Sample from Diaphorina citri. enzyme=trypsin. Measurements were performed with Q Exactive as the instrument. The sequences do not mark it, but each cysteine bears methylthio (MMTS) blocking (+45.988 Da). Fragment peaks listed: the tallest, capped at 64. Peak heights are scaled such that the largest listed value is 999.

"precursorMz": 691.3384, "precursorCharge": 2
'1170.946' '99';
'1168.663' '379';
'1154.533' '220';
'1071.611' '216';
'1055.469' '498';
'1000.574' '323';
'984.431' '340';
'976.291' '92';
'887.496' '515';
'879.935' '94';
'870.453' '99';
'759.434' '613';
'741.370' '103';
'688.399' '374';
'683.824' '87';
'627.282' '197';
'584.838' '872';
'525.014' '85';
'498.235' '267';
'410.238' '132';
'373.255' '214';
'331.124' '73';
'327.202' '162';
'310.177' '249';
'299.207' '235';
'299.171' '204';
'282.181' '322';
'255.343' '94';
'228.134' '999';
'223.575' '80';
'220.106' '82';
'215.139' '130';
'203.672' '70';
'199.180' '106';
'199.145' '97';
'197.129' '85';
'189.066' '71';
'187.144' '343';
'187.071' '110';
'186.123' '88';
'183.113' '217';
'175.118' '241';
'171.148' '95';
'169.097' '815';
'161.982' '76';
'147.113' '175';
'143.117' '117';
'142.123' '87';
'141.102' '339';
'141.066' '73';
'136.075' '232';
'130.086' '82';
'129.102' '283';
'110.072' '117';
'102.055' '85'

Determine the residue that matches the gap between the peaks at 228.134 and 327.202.
The residue matching the gap of 99.068 is valine (V), residue mass 99.068.

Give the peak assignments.
147.113 y1 +K, 310.177 y2 +Y, 498.235 y4 +GM, 627.282 y5 +E, 984.431 y8 +DEI, 1055.469 y9 +A, 1154.533 y10 +V, 228.134 b3 +AGV, 327.202 b4 +V, 129.102 y1-H2O, 130.086 y1-NH3, 299.207 a4, 102.055 imm. E, 136.075 imm. Y

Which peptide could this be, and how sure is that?
AGVVADEIEGMYK [99%]
Apparently also in the isolation window: ITPALQASIDVVR, charge 2, m/z 691.90; its peaks: 175.118 y1, 215.139 b2, 373.255 y3, 688.399 y6, 759.434 y7, 887.496 y8, 1000.574 y9, 1071.611 y10, 1168.663 y11